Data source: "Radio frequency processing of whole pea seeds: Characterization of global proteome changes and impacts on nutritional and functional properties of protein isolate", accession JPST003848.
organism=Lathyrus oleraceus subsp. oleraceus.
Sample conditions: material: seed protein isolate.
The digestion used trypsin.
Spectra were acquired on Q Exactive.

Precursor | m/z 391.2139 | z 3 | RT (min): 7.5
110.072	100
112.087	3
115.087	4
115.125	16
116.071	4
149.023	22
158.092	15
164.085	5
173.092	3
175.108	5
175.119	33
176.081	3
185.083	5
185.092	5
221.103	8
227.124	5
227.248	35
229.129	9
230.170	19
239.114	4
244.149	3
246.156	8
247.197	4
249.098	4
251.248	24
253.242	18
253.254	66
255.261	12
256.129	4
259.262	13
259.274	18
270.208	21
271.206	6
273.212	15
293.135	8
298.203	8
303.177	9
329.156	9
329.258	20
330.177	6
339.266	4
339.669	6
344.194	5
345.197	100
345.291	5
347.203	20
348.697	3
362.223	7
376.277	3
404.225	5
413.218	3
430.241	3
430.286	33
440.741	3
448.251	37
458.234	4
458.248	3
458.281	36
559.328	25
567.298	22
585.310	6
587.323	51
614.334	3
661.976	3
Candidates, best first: {"[+229.1629]-DIEHTTAR": "99%"}
Precursor mass error: +0.2 ppm
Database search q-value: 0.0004
Source protein: Uncharacterized protein (KIW84_074098, A0A9D4VSV0)
Position in protein: 778-785
Taxon: Pisum sativum
Peak labels:
110.072	100 [imm. H]
112.087	3 [imm. R-NH3]
115.087	4 [?]
115.125	16 [?]
116.071	4 [?]
149.023	22 [?]
158.092	15 [y(1)-NH3]
164.085	5 [?]
173.092	3 [internal TA]
175.108	5 [?]
175.119	33 [y(1)]
176.081	3 [?]
185.083	5 [?]
185.092	5 [?]
221.103	8 [internal HT-H2O]
227.124	5 [?]
227.248	35 [?]
229.129	9 [y(2)-NH3]
230.170	19 [cleaved tag]
239.114	4 [internal HT]
244.149	3 [?]
246.156	8 [y(2)]
247.197	4 [?]
249.098	4 [?]
251.248	24 [?]
253.242	18 [?]
253.254	66 [?]
255.261	12 [?]
256.129	4 [?]
259.262	13 [?]
259.274	18 [?]
270.208	21 [?]
271.206	6 [?]
273.212	15 [?]
293.135	8 [?]
298.203	8 [?]
303.177	9 [?]
329.156	9 [?]
329.258	20 [?]
330.177	6 [y(3)-NH3]
339.266	4 [?]
339.669	6 [?]
344.194	5 [?]
345.197	100 [b(1)]
345.291	5 [?]
347.203	20 [y(3)]
348.697	3 [?]
362.223	7 [?]
376.277	3 [?]
404.225	5 [?]
413.218	3 [b(5)++]
430.241	3 [y(4)-H2O]
430.286	33 [a(2)]
440.741	3 [?]
448.251	37 [y(4)]
458.234	4 [?]
458.248	3 [?]
458.281	36 [b(2)]
559.328	25 [a(3)]
567.298	22 [y(5)-H2O]
585.310	6 [y(5)]
587.323	51 [b(3)]
614.334	3 [?]
661.976	3 [?]